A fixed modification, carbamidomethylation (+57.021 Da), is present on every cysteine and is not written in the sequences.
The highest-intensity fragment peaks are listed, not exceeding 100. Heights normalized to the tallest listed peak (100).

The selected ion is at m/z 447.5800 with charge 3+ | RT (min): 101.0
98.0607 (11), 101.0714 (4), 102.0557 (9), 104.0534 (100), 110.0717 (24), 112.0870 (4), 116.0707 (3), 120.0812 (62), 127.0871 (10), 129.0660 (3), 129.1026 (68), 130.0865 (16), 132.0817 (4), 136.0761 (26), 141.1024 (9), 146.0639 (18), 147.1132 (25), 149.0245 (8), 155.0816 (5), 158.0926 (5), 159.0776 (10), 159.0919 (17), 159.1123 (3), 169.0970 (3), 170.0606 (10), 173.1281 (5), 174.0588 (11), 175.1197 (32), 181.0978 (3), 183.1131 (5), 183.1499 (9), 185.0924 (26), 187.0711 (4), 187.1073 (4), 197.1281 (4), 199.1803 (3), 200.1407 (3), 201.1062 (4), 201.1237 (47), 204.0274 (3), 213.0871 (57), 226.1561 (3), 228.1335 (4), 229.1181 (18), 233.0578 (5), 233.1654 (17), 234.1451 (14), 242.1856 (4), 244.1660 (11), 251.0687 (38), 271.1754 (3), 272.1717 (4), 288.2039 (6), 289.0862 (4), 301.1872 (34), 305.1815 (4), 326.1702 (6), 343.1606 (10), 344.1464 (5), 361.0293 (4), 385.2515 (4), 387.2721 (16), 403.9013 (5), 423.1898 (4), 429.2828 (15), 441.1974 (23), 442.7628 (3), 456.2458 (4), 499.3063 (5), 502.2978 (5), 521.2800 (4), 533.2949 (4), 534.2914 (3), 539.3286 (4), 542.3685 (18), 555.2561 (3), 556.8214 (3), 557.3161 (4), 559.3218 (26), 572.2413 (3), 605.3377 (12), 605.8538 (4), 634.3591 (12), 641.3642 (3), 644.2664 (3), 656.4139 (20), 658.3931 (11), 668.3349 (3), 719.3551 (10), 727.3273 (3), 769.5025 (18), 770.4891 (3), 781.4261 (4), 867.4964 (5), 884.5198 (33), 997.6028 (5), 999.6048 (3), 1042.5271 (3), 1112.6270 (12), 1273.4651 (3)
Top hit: MPDLDLNLKGPK (50%) or MPDIDLNLKGPK (50%)
Mass alone cannot separate the I and L versions.
Annotation (best match): 104.0534 immonium M | 129.1026 y(1)-H2O | 301.1872 y(3) | 884.5198 y(8) | 147.1132 y(1) | 441.1974 internal PDLD | 656.4139 y(6) | 542.3685 y(5) | 769.5025 y(7) | 130.0865 y(1)-NH3 | 429.2828 y(4) | 1112.6270 y(10) | 605.3377 y(11)++ | 244.1660 y(2) | 343.1606 internal DLN | 326.1702 internal PDL | 997.6028 y(9) | 344.1464 internal DLD | 867.4964 y(8)-NH3 | 499.3063 y(9)++ | 403.9013 y(11)+++ | 385.2515 y(7)++ | 456.2458 internal LDLN | 201.1062 a(2) | 442.7628 y(8)++ | 556.8214 y(10)++ | 572.2413 b(5) | 226.1561 y(2)-H2O
Another precursor seems to contribute: WKEIQVGDVIR (3+), giving 175.1197 y(1) | 288.2039 y(2) | 387.2721 y(3) | 502.2978 y(4) | 559.3218 y(5) | 658.3931 y(6)

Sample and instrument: The sample material stems from Homo sapiens. The sample: material: colon mucosa biopsy (sigmoid); clinical group: ulcerative colitis (non-inflamed tissue); method: nanoLC C18, Q Exactive Plus, positive DDA, label-free. MS/MS fragmentation: HCD.